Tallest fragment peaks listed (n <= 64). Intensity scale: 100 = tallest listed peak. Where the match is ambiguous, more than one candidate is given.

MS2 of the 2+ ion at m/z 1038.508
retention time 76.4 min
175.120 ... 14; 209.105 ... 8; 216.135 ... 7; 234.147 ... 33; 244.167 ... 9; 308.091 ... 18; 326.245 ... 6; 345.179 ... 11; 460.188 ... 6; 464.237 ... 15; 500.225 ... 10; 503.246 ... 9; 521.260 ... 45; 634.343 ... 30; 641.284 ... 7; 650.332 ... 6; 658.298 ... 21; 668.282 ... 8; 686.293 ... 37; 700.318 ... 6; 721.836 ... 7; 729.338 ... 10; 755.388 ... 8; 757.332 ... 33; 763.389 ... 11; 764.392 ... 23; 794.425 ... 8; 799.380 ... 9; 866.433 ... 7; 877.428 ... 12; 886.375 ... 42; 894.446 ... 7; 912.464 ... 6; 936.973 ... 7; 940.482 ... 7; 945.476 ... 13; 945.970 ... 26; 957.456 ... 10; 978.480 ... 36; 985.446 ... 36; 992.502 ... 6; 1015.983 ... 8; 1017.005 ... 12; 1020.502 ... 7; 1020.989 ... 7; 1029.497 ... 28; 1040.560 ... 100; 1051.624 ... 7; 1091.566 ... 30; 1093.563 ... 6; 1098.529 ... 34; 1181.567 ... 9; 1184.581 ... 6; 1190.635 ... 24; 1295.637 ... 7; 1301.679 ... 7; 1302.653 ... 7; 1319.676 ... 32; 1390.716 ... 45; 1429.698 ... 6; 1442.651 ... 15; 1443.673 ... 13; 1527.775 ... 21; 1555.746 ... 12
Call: ADASGFHAEVITNELGTESK
Est. probability: 99%
Competing matches: none
Mods: none | Chemical formula: C88H138N24O34 | Matched intensity: 69% | Cleavages seen: 14 of 19 | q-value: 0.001 | Cleavage: one end was not made by the enzyme | Stretches of unproven order: A1-D2, A3-S4, G5-F6, T17-E18, S19-K20
Fragment annotation:
ion	m/z
y5+	521.260
y13+	1390.716
b9+	886.375
b7+	686.293
y9+	978.480
b10+	985.446
b11+	1098.529
b8+	757.332
y2+	234.147
y12+	1319.676
y6+	634.343
y10+	1091.566
precursor-H2O++	1029.497
y18++ M+1	945.970
y11+	1190.635
y14++	764.392
y14+	1527.775
a7+	658.298
y4+	464.237
y18++	945.476
b15+	1555.746
y8+	877.428
y3-H2O+	345.179
y7+	763.389
a8+	729.338
y5-H2O+	503.246
b12-H2O+	1181.567
b7-H2O+	668.282
y14-H2O++	755.388
int(HA)	209.105
y2-H2O+	216.135
y16++	866.433
b14++	721.836
y12-H2O+	1301.679
y12-NH3+	1302.653

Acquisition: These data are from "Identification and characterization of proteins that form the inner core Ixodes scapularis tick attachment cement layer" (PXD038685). Species in the dataset: Ixodes scapularis and Oryctolagus cuniculus. The study identifies proteins forming the inner core layer of Ixodes scapularis attachment cement, aiming to find targets whose disruption would prevent tick feeding. Cement was isolated by laser-capture microdissection from cryosections of rabbit skin biopsies at sites where adult female ticks had been attached for 6 h or 24 h, and proteins were identified by LC-MS/MS, with unfed tick mouthparts used for comparison. Sample details: extract: urea protein extract, trypsin digest. Protease for the digest: trypsin. The measurements were made on Q Exactive HF.